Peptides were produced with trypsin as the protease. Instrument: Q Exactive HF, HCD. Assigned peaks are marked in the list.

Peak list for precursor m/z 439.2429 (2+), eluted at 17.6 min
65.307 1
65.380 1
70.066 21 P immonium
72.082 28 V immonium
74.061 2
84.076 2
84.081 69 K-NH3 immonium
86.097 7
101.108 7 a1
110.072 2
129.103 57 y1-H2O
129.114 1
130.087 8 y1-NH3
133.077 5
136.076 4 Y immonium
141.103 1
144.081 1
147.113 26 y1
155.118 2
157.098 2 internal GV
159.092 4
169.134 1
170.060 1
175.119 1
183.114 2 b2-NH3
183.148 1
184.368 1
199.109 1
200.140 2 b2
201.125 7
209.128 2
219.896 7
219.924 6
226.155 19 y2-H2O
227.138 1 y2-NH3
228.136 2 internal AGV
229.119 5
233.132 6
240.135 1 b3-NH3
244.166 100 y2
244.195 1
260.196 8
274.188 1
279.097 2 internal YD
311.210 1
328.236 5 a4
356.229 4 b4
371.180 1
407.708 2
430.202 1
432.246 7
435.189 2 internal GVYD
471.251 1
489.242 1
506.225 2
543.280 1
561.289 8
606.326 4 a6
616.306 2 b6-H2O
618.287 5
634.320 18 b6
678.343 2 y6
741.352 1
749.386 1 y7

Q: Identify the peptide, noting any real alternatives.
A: KAGVYDPK
Estimated confidence: very strong

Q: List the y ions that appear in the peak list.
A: y1, y2, y6 and y7.

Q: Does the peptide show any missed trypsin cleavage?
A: 1, on the C-terminal side of K1.